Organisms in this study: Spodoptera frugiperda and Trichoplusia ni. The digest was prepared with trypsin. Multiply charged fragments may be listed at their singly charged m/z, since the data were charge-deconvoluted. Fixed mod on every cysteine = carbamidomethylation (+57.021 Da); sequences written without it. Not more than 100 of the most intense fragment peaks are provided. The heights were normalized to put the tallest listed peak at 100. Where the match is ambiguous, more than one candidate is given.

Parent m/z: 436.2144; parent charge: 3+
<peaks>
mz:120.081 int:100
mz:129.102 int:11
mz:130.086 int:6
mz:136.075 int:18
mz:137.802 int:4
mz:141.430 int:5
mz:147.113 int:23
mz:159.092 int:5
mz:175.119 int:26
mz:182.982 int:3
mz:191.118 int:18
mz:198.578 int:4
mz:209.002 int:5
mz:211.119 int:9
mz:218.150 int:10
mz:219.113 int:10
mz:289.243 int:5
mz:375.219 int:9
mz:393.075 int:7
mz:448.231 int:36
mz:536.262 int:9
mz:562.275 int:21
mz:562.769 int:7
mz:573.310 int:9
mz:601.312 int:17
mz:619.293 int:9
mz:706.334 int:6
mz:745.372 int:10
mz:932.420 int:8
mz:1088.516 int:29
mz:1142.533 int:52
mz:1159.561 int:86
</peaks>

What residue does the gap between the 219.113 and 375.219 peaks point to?
The distance between the peaks is 156.106, which fits the residue mass of arginine (R), 156.101.

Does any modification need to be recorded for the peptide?
No, nothing to report.

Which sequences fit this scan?
FARPESGNSWR, probability 99%

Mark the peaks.
120.081 -> imm. F, 159.092 -> imm. W, 175.119 -> y1, 191.118 -> a2, 219.113 -> b2, 375.219 -> b3, 448.231 -> y3, 536.262 -> y9-NH3++, 562.275 -> y4, 601.312 -> b5, 619.293 -> y5, 706.334 -> y6, 745.372 -> b7, 932.420 -> y8, 1088.516 -> y9, 1142.533 -> y10-NH3, 1159.561 -> y10

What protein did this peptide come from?
Regulatory-associated protein of mTOR isoform X1 (LOC113508095, A0A7E5X127, Trichoplusia ni), residues 881 to 891.

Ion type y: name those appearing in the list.
y1, y3, y4, y5, y6, y8, y9 and y10.

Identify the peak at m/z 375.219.
Ion: b3. m/z: 375.219. Corresponds to the first 3 residues (FAR), charge 1+.

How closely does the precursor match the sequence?
That is an error of 0.0 ppm, since the calculated m/z is 436.2144.